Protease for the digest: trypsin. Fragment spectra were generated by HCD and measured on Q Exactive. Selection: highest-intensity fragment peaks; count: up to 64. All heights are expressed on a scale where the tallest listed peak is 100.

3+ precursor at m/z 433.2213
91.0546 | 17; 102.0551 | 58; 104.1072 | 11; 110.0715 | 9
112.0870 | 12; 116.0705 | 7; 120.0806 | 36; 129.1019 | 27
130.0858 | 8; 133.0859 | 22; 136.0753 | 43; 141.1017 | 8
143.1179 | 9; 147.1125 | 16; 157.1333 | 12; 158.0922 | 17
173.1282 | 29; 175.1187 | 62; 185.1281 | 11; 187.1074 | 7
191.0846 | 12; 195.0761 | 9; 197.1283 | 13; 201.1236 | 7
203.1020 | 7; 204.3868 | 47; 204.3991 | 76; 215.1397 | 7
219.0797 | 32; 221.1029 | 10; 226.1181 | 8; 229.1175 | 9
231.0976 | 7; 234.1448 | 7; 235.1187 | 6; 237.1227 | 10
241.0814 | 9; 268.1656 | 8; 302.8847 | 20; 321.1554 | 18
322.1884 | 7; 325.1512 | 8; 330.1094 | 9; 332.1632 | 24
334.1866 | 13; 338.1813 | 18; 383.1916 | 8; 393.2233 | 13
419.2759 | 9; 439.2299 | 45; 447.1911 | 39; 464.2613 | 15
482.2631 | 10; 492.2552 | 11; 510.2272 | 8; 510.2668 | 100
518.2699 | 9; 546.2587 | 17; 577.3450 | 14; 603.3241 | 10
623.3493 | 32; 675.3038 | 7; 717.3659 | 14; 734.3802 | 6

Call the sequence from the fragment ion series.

Precursor record: m/z 433.2213 | charge 3+ | neutral mass 1296.642 Da.

y ladder as read from the C-terminus, with water plus a proton (19.018) as the base:
y1 175.1187: +156.1009 = R
y2 338.1813: +163.0626 = Y
y3 439.2299: +101.0486 = T
y4 510.2668: +71.0369 = A
y5 623.3493: +113.0825 = L/I
What is left from the last y ion to MH+: 674.30 = a stretch that the mass alone does not identify

With a proton (1.007) as the starting point, the b ladder from the N-terminus reads:
b2 219.0797: +218.0724 = tentatively A + M(+15.99), or M + S, order unknown
b3 332.1632: +113.0835 = L/I
b4 447.1911: +115.0279 = D
b5 546.2587: +99.0676 = V
b6 675.3038: +129.0451 = E

The steps fix <218.0724>LDVELATYR, where a mass stands for residues that they leave open. L = Leu or Ile.

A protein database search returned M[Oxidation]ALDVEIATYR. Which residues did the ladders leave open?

218.0724 Da is M[Oxidation]A, whose residues add up to 218.073.
Peptide mass: 1296.638 Da (calculated).

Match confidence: near certain
Fragment ions: {"102.06": "Imm-E", "112.09": "Imm-R-NH3", "136.08": "Imm-Y", "157.13": "internal AL-CO", "158.09": "y1-NH3", "175.12": "y1", "185.13": "internal AL", "191.08": "a2", "201.12": "internal LD-CO", "219.08": "b2", "229.12": "internal LD", "268.17": "b3-CH4SO", "321.16": "y2-NH3", "332.16": "b3", "338.18": "y2", "383.19": "b4-CH4SO", "439.23": "y3", "447.19": "b4", "482.26": "b5-CH4SO", "492.26": "y4-H2O", "510.27": "y4", "546.26": "b5", "623.35": "y5", "675.30": "b6", "734.38": "y6-H2O"}